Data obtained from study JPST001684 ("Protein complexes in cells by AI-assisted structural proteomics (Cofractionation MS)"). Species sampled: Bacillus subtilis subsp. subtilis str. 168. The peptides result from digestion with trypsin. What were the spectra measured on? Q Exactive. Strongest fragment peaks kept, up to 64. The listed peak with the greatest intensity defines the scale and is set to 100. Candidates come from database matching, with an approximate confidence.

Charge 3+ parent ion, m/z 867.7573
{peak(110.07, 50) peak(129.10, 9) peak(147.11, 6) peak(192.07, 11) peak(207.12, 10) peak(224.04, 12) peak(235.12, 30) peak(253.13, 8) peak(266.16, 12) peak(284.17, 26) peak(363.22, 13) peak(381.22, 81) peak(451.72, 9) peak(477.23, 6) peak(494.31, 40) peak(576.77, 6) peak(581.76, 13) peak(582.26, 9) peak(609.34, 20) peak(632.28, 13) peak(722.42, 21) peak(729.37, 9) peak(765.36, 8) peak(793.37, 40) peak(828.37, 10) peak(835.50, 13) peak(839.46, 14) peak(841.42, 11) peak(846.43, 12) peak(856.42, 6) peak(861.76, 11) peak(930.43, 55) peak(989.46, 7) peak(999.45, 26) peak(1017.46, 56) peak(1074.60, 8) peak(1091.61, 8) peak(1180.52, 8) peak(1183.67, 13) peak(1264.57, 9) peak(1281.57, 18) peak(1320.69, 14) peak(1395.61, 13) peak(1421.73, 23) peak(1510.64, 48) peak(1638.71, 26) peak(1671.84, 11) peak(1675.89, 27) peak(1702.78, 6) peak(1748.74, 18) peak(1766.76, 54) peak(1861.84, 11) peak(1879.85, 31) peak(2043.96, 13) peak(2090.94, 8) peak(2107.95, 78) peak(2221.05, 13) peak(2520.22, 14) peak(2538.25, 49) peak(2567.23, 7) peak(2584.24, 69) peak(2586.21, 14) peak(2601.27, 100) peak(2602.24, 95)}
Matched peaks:
y1	147.11
y2	284.17
y3	381.22
y4	494.31
y5	609.34
y6	722.42
y7	835.50
y9	1091.61
y11	1320.69
y12	1421.73
y14	1671.84
b7	793.37
b8	930.43
b9	1017.46
b10	1180.52
b11	1281.57
b12	1395.61
b13	1510.64
b14	1638.71
b15	1766.76
b16	1879.85
b18	2107.95
b19	2221.05
y1-H2O	129.10
y2-H2O	266.16
y3-H2O	363.22
y9-NH3	1074.60
b7-CH4SO	729.37
b9-H2O	999.45
b10-H2O++	581.76
b10-NH3++	582.26
b11-H2O++	632.28
b15-H2O	1748.74
b16-H2O	1861.84
b18-CH4SO	2043.96
b18-NH3	2090.94
a9	989.46
parent-CH4SO+++	846.43
parent-H2O+++	861.76
parent	2601.27
int. PH-CO	207.12
int. PH	235.12
imm(H)	110.07
Match: RGMM(ox)TTVHSYTNDQQILDLPHK - 60% or RGM(ox)MTTVHSYTNDQQILDLPHK - 40%
Neutral mass: 2600.250 Da